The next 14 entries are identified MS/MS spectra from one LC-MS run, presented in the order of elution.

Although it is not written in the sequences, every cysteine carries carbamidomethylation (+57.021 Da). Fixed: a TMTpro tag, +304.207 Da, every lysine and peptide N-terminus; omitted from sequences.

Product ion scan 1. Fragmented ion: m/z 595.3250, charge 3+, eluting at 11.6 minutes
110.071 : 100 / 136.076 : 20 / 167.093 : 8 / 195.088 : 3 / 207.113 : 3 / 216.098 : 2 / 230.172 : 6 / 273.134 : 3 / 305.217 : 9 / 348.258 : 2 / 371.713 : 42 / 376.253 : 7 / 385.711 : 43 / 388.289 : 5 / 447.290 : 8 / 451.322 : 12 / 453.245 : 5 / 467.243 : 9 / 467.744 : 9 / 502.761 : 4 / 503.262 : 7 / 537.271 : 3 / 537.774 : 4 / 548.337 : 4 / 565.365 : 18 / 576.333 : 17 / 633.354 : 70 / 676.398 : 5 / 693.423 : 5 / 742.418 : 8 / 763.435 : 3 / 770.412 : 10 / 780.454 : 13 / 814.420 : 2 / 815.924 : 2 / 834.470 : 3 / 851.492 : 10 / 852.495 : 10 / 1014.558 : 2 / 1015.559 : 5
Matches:
1. AAEGHYASQNK (99%)
Intensity explained: 84%
Source protein: Angiomotin-like protein 1 (AMOTL1, Q8IY63)
Species: Homo sapiens
Marked peaks: 110.07 [immonium H] | 136.08 [immonium Y] | 167.09 [internal-GH-CO] | 195.09 [internal-GH] | 216.10 [internal-SQ] | 305.22 [whole tag] | 348.26 [a1] | 376.25 [b1] | 385.71 [b5^2] | 447.29 [b2] | 451.32 [y1] | 467.24 [b6^2] | 467.74 [b6^2 13C] | 502.76 [b7^2] | 537.27 [b8-H2O^2] | 537.77 [b8-H2O^2 13C] | 548.34 [a3] | 565.37 [y2] | 576.33 [b3] | 633.35 [b4] | 676.40 [y3-NH3] | 693.42 [y3] | 742.42 [a5] | 763.44 [y4-NH3] | 770.41 [b5] | 780.45 [y4] | 834.47 [y5-NH3] | 851.49 [y5] | 852.50 [y5 13C] | 1014.56 [y6]

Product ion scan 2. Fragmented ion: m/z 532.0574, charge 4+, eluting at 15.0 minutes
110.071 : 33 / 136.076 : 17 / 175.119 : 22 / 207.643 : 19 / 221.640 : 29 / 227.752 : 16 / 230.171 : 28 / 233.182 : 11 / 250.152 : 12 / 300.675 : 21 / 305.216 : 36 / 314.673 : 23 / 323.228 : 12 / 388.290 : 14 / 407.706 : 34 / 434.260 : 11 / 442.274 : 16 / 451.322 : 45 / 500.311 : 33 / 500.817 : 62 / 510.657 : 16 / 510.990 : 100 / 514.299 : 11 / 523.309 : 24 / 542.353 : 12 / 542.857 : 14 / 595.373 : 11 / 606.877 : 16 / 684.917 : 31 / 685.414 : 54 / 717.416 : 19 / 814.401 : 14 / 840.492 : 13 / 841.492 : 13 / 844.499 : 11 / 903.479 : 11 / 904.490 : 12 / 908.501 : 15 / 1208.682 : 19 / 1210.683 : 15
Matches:
1. HGEEGVEAEKK (99%)
Intensity explained: 34%
Source protein: Damage-control phosphatase ARMT1 (ARMT1, Q9H993)
Species: Homo sapiens
Marked peaks: 110.07 [immonium H] | 221.64 [b1^2] | 250.15 [b2^2] | 305.22 [whole tag] | 314.67 [b3^2] | 407.71 [b5^2] | 442.27 [b1] | 451.32 [y1] | 542.35 [y4^2] | 542.86 [y4^2 13C] | 606.88 [y5^2] | 684.92 [y7^2] | 814.40 [b5]

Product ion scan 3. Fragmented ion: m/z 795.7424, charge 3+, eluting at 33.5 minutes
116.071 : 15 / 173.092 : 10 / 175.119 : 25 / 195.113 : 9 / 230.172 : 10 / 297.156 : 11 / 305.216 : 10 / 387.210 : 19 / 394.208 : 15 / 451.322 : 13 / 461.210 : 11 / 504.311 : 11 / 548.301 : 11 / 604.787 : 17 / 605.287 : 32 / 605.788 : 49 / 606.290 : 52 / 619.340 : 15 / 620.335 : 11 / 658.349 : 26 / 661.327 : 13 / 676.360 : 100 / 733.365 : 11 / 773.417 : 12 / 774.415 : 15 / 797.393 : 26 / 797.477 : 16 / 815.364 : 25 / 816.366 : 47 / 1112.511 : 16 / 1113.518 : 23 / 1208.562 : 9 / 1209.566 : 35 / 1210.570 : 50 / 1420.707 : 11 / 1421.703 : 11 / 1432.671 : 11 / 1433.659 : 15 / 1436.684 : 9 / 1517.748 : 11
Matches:
1. GEGAGPPPPLPPAQPGAEGGGDR (90%)
Intensity explained: 36%
Marked peaks: 175.12 [y1] | 297.16 [internal-PAQ] | 305.22 [whole tag] | 394.21 [internal-PPAQ] | 461.21 [y5] | 548.30 [b3] | 604.79 [y13^2] | 619.34 [b4] | 658.35 [b5-H2O] | 661.33 [y14^2] | 676.36 [b5] | 773.42 [b6] | 815.36 [y9] | 1208.56 [y13]

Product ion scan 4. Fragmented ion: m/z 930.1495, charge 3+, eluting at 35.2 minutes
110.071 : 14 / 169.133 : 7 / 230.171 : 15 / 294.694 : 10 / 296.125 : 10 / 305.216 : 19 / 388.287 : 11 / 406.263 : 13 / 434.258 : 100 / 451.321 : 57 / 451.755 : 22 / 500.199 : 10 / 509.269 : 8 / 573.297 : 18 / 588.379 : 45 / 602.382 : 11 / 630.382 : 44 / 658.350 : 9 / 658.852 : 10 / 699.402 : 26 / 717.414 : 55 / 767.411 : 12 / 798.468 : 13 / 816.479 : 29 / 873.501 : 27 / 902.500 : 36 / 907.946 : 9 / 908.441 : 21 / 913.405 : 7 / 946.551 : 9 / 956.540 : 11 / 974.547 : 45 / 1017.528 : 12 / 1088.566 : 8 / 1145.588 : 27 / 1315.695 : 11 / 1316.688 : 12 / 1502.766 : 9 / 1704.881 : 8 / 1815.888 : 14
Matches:
1. EPVSVGTPSEGEGLGADGQEHK (98%)
Intensity explained: 86%
Source protein: SURP and G-patch domain-containing protein 2 (SUGP2, Q8IX01)
Species: Homo sapiens
Marked peaks: 110.07 [immonium H] | 294.69 [y2^2] | 305.22 [whole tag] | 406.26 [a1] | 434.26 [b1] | 451.32 [y1] | 451.76 [y5^2] | 500.20 [internal-PSEGE] | 509.27 [y6^2] | 573.30 [y8^2] | 588.38 [y2] | 602.38 [a3] | 630.38 [b3] | 658.35 [y10^2] | 658.85 [y10^2 13C] | 699.40 [b4-H2O] | 717.41 [b4] | 798.47 [b5-H2O] | 816.48 [b5] | 873.50 [b6] | 902.50 [y5] | 907.95 [y15^2] | 946.55 [a7] | 956.54 [b7-H2O] | 974.55 [b7] | 1017.53 [y6] | 1088.57 [y7] | 1145.59 [y8] | 1315.70 [y10] | 1316.69 [y10 13C]

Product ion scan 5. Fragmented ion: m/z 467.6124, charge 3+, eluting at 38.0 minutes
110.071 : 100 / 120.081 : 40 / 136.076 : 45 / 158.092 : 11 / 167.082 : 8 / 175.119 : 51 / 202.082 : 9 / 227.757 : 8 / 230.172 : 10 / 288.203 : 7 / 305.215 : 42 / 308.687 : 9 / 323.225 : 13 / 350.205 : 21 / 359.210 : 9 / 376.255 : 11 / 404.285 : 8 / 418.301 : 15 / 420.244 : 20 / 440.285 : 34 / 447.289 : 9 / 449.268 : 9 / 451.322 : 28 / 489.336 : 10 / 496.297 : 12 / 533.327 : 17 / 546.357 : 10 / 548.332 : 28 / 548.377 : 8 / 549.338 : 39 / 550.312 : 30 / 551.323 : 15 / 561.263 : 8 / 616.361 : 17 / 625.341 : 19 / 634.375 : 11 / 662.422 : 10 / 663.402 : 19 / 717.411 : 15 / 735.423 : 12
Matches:
1. TSGIIEALHR (98%)
Intensity explained: 36%
Source protein: Zinc finger-containing ubiquitin peptidase 1 (ZUP1, Q96AP4)
Species: Homo sapiens
Marked peaks: 110.07 [immonium H] | 158.09 [y1-NH3] | 175.12 [y1] | 305.22 [whole tag] | 496.30 [y4] | 550.31 [b3] | 625.34 [y5] | 663.40 [b4]

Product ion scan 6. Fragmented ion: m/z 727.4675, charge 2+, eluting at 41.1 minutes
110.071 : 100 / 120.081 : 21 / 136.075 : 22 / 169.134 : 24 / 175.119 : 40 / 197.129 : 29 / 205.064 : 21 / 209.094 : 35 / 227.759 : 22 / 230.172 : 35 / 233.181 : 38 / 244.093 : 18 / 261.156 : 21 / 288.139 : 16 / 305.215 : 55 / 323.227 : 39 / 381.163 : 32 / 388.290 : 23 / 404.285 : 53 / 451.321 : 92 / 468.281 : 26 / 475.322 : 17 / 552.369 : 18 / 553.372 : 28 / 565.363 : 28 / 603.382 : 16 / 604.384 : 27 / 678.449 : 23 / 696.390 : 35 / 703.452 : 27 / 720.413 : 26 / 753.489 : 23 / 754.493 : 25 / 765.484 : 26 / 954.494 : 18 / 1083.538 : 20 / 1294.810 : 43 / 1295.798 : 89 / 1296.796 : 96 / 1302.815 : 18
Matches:
1. VAQVSITK (90%)
Intensity explained: 18%
Source protein: Proepiregulin (EREG, O14944)
Species: Homo sapiens
Marked peaks: 305.22 [whole tag] | 404.29 [b1] | 451.32 [y1] | 475.32 [b2] | 552.37 [y2] | 603.38 [b3]

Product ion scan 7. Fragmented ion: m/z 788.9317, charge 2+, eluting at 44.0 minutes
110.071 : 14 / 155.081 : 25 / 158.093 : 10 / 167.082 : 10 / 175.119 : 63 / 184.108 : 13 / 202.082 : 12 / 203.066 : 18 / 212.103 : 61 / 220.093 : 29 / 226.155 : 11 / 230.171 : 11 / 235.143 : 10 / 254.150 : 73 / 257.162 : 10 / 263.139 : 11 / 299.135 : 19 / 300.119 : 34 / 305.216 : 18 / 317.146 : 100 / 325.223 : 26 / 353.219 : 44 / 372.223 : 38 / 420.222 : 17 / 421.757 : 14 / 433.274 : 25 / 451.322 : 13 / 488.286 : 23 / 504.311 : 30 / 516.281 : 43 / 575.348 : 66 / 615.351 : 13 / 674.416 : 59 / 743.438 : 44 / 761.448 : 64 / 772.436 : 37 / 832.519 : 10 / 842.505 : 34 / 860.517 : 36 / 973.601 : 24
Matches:
1. QAAVSVLGTEPNS (99%)
Intensity explained: 57%
Source protein: Protoporphyrinogen oxidase (PPOX, P50336)
Species: Homo sapiens
Marked peaks: 184.11 [internal-PN-CO] | 202.08 [y2-H2O] | 203.07 [y2-NH3] | 212.10 [internal-PN] | 220.09 [y2] | 299.14 [y3-H2O] | 300.12 [y3-NH3] | 305.22 [whole tag] | 317.15 [y3] | 433.27 [b1] | 504.31 [b2] | 575.35 [b3] | 674.42 [b4] | 743.44 [b5-H2O] | 761.45 [b5] | 832.52 [a6] | 842.51 [b6-H2O] | 860.52 [b6] | 973.60 [b7]

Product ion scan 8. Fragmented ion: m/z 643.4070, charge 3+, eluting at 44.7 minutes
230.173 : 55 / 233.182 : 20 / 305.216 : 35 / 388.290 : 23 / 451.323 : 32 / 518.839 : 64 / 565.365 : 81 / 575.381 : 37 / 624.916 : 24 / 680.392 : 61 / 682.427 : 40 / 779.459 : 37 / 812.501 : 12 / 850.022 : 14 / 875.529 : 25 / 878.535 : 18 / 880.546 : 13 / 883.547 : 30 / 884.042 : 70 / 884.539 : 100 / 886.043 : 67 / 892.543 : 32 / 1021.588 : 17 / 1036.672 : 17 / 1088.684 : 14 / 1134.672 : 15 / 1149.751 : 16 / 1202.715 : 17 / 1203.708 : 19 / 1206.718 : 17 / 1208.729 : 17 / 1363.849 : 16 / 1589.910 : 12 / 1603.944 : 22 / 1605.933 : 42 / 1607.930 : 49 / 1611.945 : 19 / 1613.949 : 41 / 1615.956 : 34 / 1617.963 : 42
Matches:
1. GKLELVDNK (99%)
Intensity explained: 40%
Source protein: Serine/threonine-protein kinase PRP4 homolog (PRP4K, Q13523)
Species: Homo sapiens
Marked peaks: 305.22 [whole tag] | 451.32 [y1] | 518.84 [b4^2] | 565.37 [y2] | 575.38 [b5^2] | 624.92 [b6^2] | 680.39 [y3] | 682.43 [b7^2] | 779.46 [y4] | 892.54 [y5] | 1021.59 [y6] | 1036.67 [b4] | 1134.67 [y7] | 1149.75 [b5] | 1363.85 [b7]

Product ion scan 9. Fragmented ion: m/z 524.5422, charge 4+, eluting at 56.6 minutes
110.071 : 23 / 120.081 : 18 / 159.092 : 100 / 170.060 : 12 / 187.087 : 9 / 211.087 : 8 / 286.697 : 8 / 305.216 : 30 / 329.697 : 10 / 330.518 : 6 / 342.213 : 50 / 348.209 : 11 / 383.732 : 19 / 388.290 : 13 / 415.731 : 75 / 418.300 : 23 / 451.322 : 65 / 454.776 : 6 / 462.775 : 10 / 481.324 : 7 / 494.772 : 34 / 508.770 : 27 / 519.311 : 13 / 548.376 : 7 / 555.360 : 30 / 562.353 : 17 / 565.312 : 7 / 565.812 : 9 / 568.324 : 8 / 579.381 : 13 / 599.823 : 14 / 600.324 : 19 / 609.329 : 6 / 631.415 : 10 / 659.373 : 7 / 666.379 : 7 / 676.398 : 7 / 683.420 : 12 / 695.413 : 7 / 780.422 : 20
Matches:
1. LHQM(ox)WLSWNQK (99%)
Intensity explained: 67%
Source protein: Perilipin-3 (PLIN3, O60664)
Species: Homo sapiens
Marked peaks: 110.07 [immonium H] | 159.09 [immonium W] | 305.22 [whole tag] | 342.21 [b3^2] | 415.73 [b4^2] | 418.30 [b1] | 451.32 [y1] | 508.77 [b5^2] | 555.36 [b2] | 562.35 [y2-NH3] | 565.31 [b6^2] | 565.81 [b6^2 13C] | 579.38 [y2] | 599.82 [b7-H2O^2] | 600.32 [b7-H2O^2 13C] | 676.40 [y3-NH3] | 683.42 [b3]

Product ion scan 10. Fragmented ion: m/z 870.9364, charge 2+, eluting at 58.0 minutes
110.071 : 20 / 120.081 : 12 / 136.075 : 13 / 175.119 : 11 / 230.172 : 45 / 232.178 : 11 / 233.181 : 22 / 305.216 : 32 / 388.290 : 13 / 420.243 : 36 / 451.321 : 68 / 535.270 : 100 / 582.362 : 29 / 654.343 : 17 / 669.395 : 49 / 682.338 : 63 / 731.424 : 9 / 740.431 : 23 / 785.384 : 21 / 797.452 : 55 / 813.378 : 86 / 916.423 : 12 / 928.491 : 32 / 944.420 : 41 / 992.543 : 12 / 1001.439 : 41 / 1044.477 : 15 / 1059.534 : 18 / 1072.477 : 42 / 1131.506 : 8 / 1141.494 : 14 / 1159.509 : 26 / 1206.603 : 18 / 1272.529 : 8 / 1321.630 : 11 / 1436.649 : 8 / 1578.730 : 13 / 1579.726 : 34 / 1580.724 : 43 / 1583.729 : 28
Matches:
1. DDFMMGASMK (99%)
Intensity explained: 75%
Source protein: RRP15-like protein (RRP15, Q9Y3B9)
Species: Homo sapiens
Marked peaks: 120.08 [immonium F] | 305.22 [whole tag] | 420.24 [b1] | 451.32 [y1] | 535.27 [b2] | 582.36 [y2] | 654.34 [a3] | 669.40 [y3] | 682.34 [b3] | 740.43 [y4] | 785.38 [a4] | 797.45 [y5] | 813.38 [b4] | 916.42 [a5] | 928.49 [y6] | 944.42 [b5] | 1001.44 [b6] | 1044.48 [a7] | 1059.53 [y7] | 1072.48 [b7] | 1141.49 [b8-H2O] | 1159.51 [b8] | 1206.60 [y8] | 1272.53 [b9-H2O] | 1321.63 [y9]

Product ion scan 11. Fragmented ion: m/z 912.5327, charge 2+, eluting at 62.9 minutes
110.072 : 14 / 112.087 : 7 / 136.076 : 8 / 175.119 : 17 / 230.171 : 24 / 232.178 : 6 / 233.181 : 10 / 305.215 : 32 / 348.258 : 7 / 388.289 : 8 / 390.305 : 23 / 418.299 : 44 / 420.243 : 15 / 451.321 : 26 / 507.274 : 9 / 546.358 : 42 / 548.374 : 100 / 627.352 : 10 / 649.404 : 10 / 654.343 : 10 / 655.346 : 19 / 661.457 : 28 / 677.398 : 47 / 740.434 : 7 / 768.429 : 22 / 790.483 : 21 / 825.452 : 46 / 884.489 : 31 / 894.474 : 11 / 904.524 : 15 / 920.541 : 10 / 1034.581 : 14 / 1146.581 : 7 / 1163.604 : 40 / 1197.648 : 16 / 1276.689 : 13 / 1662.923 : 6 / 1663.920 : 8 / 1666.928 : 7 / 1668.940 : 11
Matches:
1. IQMINGSDLPK (99%)
Intensity explained: 59%
Source protein: Protein LTV1 homolog (LTV1, Q96GA3)
Species: Homo sapiens
Marked peaks: 305.22 [whole tag] | 390.31 [a1] | 418.30 [b1] | 451.32 [y1] | 546.36 [b2] | 548.37 [y2] | 649.40 [a3] | 661.46 [y3] | 677.40 [b3] | 790.48 [b4] | 904.52 [b5] | 920.54 [y6] | 1034.58 [y7] | 1146.58 [b8-NH3] | 1163.60 [b8] | 1276.69 [b9]

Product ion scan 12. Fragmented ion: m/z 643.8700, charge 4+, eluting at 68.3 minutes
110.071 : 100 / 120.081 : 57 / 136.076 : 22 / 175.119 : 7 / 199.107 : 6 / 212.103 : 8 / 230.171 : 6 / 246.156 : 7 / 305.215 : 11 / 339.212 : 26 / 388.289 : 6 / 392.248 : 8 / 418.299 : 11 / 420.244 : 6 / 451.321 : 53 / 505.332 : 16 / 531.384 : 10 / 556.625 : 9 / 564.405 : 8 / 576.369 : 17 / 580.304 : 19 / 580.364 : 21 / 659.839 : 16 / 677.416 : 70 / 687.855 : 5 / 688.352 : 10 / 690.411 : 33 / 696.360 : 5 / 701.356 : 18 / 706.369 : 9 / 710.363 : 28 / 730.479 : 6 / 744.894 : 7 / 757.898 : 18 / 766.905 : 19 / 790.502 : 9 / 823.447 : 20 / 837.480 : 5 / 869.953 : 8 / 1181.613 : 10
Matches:
1. SLANFSAGEHTILHLPEK (90%)
Intensity explained: 76%
Source protein: Focadhesin (FOCAD, Q5VW36)
Species: Homo sapiens
Marked peaks: 110.07 [immonium H] | 120.08 [immonium F] | 305.22 [whole tag] | 339.21 [y3^2] | 392.25 [b1] | 451.32 [y1] | 505.33 [b2] | 576.37 [b3] | 580.36 [y2] | 659.84 [b10^2] | 677.42 [y3] | 690.41 [b4] | 701.36 [b11-H2O^2] | 710.36 [b11^2] | 757.90 [b12-H2O^2] | 766.91 [b12^2] | 790.50 [y4] | 823.45 [b13^2] | 837.48 [b5] | 1181.61 [b9]

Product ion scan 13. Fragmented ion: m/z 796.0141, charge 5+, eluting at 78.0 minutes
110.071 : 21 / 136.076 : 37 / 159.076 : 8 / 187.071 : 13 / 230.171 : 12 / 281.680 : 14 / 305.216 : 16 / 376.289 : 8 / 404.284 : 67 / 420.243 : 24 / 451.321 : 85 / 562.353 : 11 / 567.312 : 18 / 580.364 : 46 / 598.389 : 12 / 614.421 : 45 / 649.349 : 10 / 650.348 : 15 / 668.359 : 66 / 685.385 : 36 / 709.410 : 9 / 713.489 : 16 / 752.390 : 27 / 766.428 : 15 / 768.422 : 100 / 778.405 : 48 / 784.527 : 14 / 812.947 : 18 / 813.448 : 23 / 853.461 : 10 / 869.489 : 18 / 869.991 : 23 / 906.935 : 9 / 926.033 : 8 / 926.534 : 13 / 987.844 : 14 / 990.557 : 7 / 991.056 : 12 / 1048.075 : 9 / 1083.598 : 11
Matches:
1. VPLVAPEDLRDDIIENAPTTHTEEYSGEEK (90%)
Intensity explained: 58%
Source protein: Protein arginine N-methyltransferase 5 (PRMT5, O14744)
Species: Homo sapiens
Marked peaks: 110.07 [immonium H] | 136.08 [immonium Y] | 159.08 [internal-GE-CO] | 187.07 [internal-GE] | 281.68 [y2-H2O^2] | 305.22 [whole tag] | 376.29 [a1] | 404.28 [b1] | 451.32 [y1] | 562.35 [y2-H2O] | 580.36 [y2] | 614.42 [b3] | 709.41 [y3] | 713.49 [b4] | 766.43 [y4] | 784.53 [b5] | 812.95 [b12^2] | 813.45 [b12^2 13C] | 853.46 [y5] | 869.49 [b13^2] | 869.99 [b13^2 13C] | 926.03 [b14^2] | 926.53 [b14^2 13C] | 990.56 [b15^2] | 991.06 [b15^2 13C]

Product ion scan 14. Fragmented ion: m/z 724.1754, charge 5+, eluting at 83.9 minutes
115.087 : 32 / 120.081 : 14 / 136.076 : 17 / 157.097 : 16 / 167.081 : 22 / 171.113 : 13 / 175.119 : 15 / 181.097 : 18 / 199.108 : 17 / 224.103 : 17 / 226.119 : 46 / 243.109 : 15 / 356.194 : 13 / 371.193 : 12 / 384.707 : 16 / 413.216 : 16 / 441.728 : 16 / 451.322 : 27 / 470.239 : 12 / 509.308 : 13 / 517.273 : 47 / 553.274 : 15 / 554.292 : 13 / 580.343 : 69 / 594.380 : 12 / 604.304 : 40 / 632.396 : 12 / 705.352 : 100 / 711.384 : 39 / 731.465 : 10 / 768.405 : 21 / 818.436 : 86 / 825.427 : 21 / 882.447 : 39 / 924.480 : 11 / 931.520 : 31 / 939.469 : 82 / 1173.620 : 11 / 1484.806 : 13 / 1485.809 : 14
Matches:
1. FGAMGGGGPSAAGGGTPQPTATPTLNQLLTSPSSAR (90%)
Intensity explained: 76%
Source protein: AT-rich interactive domain-containing protein 1A (ARID1A, O14497)
Species: Homo sapiens
Marked peaks: 120.08 [immonium F] | 171.11 [internal-TP-CO] | 175.12 [y1] | 181.10 [internal-TP-H2O] | 199.11 [internal-TP] | 226.12 [internal-PQ] | 243.11 [internal-NQ] | 356.19 [internal-LNQ] | 371.19 [internal-PTAT] | 509.31 [b2] | 517.27 [y5] | 554.29 [internal-PTLNQ] | 580.34 [b3] | 604.30 [y6] | 705.35 [y7] | 711.38 [b4] | 768.41 [b5] | 818.44 [y8] | 825.43 [b6] | 882.45 [b7] | 931.52 [y9] | 939.47 [b8] | 1173.62 [y11] | 1484.81 [y14] | 1485.81 [y14 13C]

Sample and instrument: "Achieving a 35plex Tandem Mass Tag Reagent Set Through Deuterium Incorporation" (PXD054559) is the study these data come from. Sampled organism(s): Homo sapiens. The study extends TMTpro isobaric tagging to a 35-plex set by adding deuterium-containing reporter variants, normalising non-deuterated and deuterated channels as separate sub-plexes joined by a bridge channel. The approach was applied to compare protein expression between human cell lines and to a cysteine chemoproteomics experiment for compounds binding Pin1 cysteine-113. Sample details: material: cells. The digest was prepared with trypsin. The technique used to fragment the peptides was HCD.